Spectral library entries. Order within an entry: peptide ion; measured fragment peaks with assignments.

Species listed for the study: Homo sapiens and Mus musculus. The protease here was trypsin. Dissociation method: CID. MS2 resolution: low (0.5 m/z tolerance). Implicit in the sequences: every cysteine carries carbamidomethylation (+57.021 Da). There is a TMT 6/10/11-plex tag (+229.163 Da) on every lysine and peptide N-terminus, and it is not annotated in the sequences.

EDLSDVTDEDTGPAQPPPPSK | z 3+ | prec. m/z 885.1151
297.24 ... 4% | 329.14 ... 5% (y4^2) | 354.22 ... 4% | 376.15 ... 2% (y1) | 377.91 ... 4% (y5^2) | 426.31 ... 53% (y6^2)
427.44 ... 2% | 455.41 ... 3% | 473.22 ... 2% | 560.44 ... 5% (y3) | 565.77 ... 2% | 570.17 ... 3%
574.16 ... 2% | 587.20 ... 3% (b3) | 594.42 ... 2% | 602.85 ... 3% (y10^2) | 653.46 ... 2% | 657.52 ... 6% (y4)
674.23 ... 2% (b4) | 744.86 ... 4% (b12-H2O^2) | 754.31 ... 7% (y5) | 789.55 ... 9% (b5) | 799.99 ... 2% | 814.50 ... 3%
828.96 ... 9% (b14-H2O^2) | 830.02 ... 2% | 837.93 ... 8% (b14^2) | 838.91 ... 3% | 840.74 ... 3% | 846.70 ... 3%
850.36 ... 4% | 851.53 ... 100% (y6) | 852.63 ... 25% (y6+i) | 853.65 ... 12% | 864.67 ... 4% | 867.72 ... 10%
869.42 ... 3% | 872.99 ... 2% | 873.65 ... 3% | 876.04 ... 2% | 888.46 ... 3% (b6) | 892.96 ... 5% (b15-H2O^2)
901.72 ... 8% | 902.52 ... 7% | 915.31 ... 6% | 950.53 ... 6% (b16^2) | 989.38 ... 5% (b7) | 990.43 ... 3%
1014.42 ... 2% | 1104.54 ... 3% (b8) | 1233.38 ... 6% (b9) | 1234.54 ... 3% (b9+i) | 1348.31 ... 5% | 1349.24 ... 3%
1431.00 ... 2% | 1449.25 ... 11% | 1450.46 ... 3% | 1489.04 ... 2% | 1506.22 ... 15% | 1507.15 ... 6%
1508.33 ... 3% | 1802.74 ... 25% (b15) | 1803.64 ... 11% (b15+i) | 1804.70 ... 4%
Match confidence: 99%

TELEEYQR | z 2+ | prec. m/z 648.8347
230.13 ... 8% | 286.27 ... 8% | 331.25 ... 6% (b1) | 367.43 ... 25% | 424.81 ... 24% | 432.18 ... 7% (a2)
460.08 ... 26% (b2) | 461.18 ... 8% (b2+i) | 466.07 ... 37% (y3) | 517.20 ... 6% | 573.48 ... 23% | 588.32 ... 10%
590.98 ... 8% | 595.12 ... 29% (y4) | 596.12 ... 13% (y4+i) | 600.06 ... 30% | 609.26 ... 8% | 612.25 ... 14%
613.31 ... 8% | 616.37 ... 12% | 623.73 ... 10% | 626.27 ... 7% | 626.90 ... 13% | 627.60 ... 9%
630.65 ... 18% | 631.39 ... 18% | 633.46 ... 7% | 634.29 ... 7% | 636.88 ... 6% | 637.77 ... 6%
640.18 ... 100% (precursor-H2O^2) | 642.58 ... 9% | 643.30 ... 10% | 678.47 ... 6% | 699.64 ... 7% | 702.20 ... 39% (b4)
703.26 ... 13% (b4+i) | 803.22 ... 7% (a5) | 808.39 ... 9% | 831.33 ... 77% (b5) | 832.43 ... 16% (b5+i) | 837.41 ... 22% (y6)
838.51 ... 7% (y6+i) | 858.22 ... 10% | 885.05 ... 9% | 893.64 ... 14% | 894.66 ... 15% | 895.74 ... 19%
966.22 ... 16% (y7) | 967.32 ... 9% (y7+i) | 994.35 ... 21% (b6) | 995.17 ... 7% (b6+i) | 1067.39 ... 11% | 1096.46 ... 9%
1122.40 ... 15% (b7) | 1123.30 ... 9% (b7+i) | 1124.37 ... 6% | 1138.26 ... 13% | 1139.33 ... 23% | 1140.36 ... 12%
1141.35 ... 12% | 1142.30 ... 15% | 1143.36 ... 12% | 1211.43 ... 6%
Match confidence: 99%

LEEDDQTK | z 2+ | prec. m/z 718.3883
230.19 ... 11% | 315.38 ... 7% | 343.33 ... 9% (b1) | 376.24 ... 13% (y1) | 377.35 ... 3% (y1+i) | 472.11 ... 17% (b2)
477.28 ... 5% (y2) | 490.38 ... 4% | 526.54 ... 3% | 534.23 ... 4% | 552.22 ... 3% | 553.79 ... 3%
584.88 ... 3% | 587.26 ... 6% (y3-H2O) | 588.22 ... 11% (y3-NH3) | 589.23 ... 5% (y3-NH3+i) | 601.16 ... 9% (b3) | 605.55 ... 60% (y3)
607.82 ... 2% | 616.66 ... 4% | 618.63 ... 31% | 620.25 ... 3% | 639.10 ... 3% | 640.40 ... 6%
644.34 ... 8% | 655.07 ... 3% | 667.63 ... 4% | 673.12 ... 4% | 685.34 ... 3% | 686.01 ... 5%
686.79 ... 100% | 688.10 ... 5% | 695.17 ... 5% | 696.24 ... 12% | 700.69 ... 11% | 701.32 ... 4%
703.49 ... 9% | 707.32 ... 3% | 709.32 ... 14% (precursor-H2O^2) | 709.94 ... 12% | 710.89 ... 4% | 712.71 ... 6%
746.02 ... 8% | 831.31 ... 51% (b5) | 832.25 ... 16% (b5+i) | 835.33 ... 3% (y5) | 846.02 ... 4% | 889.85 ... 4%
946.80 ... 2% | 959.31 ... 3% (b6) | 960.38 ... 3% | 964.55 ... 4% (y6) | 972.43 ... 3% | 1061.48 ... 3%
1093.42 ... 12% (y7) | 1206.42 ... 8% | 1260.57 ... 3% | 1261.38 ... 4% | 1263.42 ... 4% | 1277.32 ... 11%
1278.32 ... 22% | 1279.32 ... 15% | 1280.41 ... 7% | 1281.43 ... 12%
Match confidence: 98%